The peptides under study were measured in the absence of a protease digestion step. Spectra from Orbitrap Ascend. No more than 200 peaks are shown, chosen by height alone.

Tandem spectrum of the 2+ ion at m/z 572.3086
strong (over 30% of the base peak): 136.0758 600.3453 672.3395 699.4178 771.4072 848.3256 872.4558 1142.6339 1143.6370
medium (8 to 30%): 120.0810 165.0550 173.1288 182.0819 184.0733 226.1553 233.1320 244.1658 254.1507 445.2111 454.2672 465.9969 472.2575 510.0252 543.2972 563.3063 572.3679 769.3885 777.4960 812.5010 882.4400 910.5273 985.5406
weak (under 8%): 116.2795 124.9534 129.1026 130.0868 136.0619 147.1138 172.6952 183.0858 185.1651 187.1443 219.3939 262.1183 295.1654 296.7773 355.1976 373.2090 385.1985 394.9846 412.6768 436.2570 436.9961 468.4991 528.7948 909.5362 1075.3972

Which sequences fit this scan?
GTLTVEAPMPK
Conf.: 0.99
Could also be: n/a

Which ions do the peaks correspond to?
y8 at 872.4558; y6 at 672.3395; y7 at 771.4072; y2 at 244.1658; y4 at 472.2575; y5 at 543.2972; b3-H2O at 254.1507; prec-H2O²⁺ at 563.3063; y9 at 985.5406; y2-H2O at 226.1553; b5-H2O at 454.2672; b9-H2O at 882.4400; y1-H2O at 129.1026; b4 at 373.2090; b4-H2O at 355.1976; y1-NH3 at 130.0868; y1 at 147.1138
Likely interfering peptide: SPM(ox)IVGSPRAL [z=2] - b4 at 445.2111; y6 at 600.3453; y7 at 699.4178; y8 at 812.5010